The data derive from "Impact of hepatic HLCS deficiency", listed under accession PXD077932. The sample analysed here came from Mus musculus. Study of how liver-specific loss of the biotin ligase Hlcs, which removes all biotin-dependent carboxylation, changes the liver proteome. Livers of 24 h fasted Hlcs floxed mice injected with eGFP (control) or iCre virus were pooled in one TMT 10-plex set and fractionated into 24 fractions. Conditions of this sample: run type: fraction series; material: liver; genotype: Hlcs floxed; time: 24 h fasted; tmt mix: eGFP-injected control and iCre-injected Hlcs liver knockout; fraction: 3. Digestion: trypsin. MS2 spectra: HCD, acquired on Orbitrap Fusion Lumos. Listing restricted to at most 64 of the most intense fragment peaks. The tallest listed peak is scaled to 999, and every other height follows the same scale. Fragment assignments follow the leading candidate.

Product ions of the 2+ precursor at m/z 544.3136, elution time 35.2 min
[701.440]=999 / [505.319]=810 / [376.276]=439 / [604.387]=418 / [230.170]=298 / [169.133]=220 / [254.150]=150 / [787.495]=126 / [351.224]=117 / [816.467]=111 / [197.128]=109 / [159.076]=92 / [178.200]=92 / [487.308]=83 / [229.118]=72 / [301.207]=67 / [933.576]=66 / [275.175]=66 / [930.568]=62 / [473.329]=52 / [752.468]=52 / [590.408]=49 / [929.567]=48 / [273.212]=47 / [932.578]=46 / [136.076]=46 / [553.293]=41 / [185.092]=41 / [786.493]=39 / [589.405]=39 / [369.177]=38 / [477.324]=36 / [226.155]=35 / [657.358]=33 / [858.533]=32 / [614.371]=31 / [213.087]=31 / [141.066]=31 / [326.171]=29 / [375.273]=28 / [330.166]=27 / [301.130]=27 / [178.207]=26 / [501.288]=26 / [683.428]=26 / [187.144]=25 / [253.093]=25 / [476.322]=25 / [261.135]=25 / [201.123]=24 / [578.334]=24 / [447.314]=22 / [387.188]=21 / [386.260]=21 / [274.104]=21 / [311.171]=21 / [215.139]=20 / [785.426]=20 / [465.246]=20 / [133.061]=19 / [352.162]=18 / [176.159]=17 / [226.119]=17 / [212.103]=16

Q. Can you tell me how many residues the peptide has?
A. It has 8 residues.

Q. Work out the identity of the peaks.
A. [(376.276, "y1"), (505.319, "y2"), (604.387, "y3"), (701.440, "y4"), (351.224, "y4^2"), (816.467, "y5"), (159.076, "b2"), (387.188, "b4"), (487.308, "y2-18"), (683.428, "y4-18"), (141.066, "b2-18"), (254.150, "b3-18"), (369.177, "b4-18"), (169.133, "int. PV-28"), (185.092, "int. DP-28"), (187.144, "int. TL-28"), (197.128, "int. PV"), (201.123, "int. LD-28"), (213.087, "int. DP"), (215.139, "int. TL"), (229.118, "int. LD"), (326.171, "int. LDP"), (330.166, "int. TLD"), (230.170, "intact tag")]

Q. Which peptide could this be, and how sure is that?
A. GTLDPVEK(+229.16) (0.99)

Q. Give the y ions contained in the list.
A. y1, y2, y3, y4 and y5.